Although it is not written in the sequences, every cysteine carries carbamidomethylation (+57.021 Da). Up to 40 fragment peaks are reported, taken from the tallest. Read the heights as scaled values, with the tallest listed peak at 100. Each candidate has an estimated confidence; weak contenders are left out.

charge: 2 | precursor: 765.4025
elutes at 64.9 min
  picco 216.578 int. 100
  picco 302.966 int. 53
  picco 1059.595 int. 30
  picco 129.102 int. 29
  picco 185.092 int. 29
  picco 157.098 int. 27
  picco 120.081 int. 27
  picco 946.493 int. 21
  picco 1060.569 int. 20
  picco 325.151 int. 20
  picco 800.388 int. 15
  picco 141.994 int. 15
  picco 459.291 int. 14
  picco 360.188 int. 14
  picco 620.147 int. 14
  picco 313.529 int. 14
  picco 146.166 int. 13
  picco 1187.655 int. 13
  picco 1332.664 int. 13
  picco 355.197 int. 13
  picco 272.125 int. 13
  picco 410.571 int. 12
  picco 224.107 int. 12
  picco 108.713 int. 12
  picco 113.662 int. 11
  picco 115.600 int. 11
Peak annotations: 129.102 = y1-H2O+, 157.098 = a2+, 185.092 = b2+, 272.125 = b3+, 325.151 = b4-H2O+, 459.291 = y4+, 946.493 = y8+, 1059.595 = y9+, 1187.655 = y10+
Candidate peptides: {"SPSAQLMEQVAQLK": "90%"}
Modifications: none
Monoisotopic mass: 1528.7919 Da
Precursor mass error: -1.0 ppm
Cleavages seen: 6 of 13
From protein: Dynactin subunit 1 (DCTN1, Q14203)
Position in protein: 1180-1193
Species: Homo sapiens
Precursor neutral mass: 1528.790 Da

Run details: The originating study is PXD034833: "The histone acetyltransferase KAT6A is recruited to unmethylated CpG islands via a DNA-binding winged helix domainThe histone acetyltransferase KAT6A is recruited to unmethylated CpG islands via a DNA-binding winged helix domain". Sampled organism(s): Homo sapiens. Conditions of this sample: strain: HEK293; material: cells; extract: FLAG immunoprecipitation. The digestion used trypsin. Recorded with HCD fragmentation (instrument: Q Exactive HF).